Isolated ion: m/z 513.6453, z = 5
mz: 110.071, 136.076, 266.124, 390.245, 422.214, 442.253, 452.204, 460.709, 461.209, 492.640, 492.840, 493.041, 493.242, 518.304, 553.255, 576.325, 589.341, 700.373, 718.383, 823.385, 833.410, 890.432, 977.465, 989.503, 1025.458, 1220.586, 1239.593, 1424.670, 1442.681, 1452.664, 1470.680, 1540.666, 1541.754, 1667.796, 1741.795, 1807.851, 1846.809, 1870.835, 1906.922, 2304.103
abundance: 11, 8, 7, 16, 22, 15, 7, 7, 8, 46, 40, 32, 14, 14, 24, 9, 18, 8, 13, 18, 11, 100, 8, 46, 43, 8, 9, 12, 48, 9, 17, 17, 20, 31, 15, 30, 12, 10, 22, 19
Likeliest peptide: HQGVMVGMGQK[Carbamidomethyl]DSYVGDEAQSKR (prob. 30%); alternatively HQGVMVGM[Carbamidomethyl]GQKDSYVGDEAQSKR (prob. 30%); alternatively HQGVMVGMGQKD[Carbamidomethyl]SYVGDEAQSKR (prob. 10%)
Too few site-determining ions to place the modification firmly.
Neutral mass: 2563.190 Da
Assigned peaks for the first candidate: y3 +SKR (390.245) | y4 +Q (518.304) | y5 +A (589.341) | y6 +E (718.383) | y7 +D (833.410) | y8 +G (890.432) | y9 +V (989.503) | y11 +SY (1239.593) | y14 +QK[Carbamidomethyl]D (1667.796) | b2 +HQ (266.124) | b4 +GV (422.214) | b5 +M (553.255) | b10 (1025.458) | b17 (1846.809) | y6-H2O (700.373) | Imm-H (110.071) | Imm-Y (136.076)

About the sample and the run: Source species: Homo sapiens. Conditions of this sample: strain: Jurkat T cells with Raji B cells; material: cell lysate; extract: Strep-Tactin affinity purification of PD-1 complexes. Proteins were subjected to digestion with trypsin. Source instrument: Orbitrap Fusion Lumos. Processing: isotope clusters collapsed and converted to charge 1; other peaks left as measured.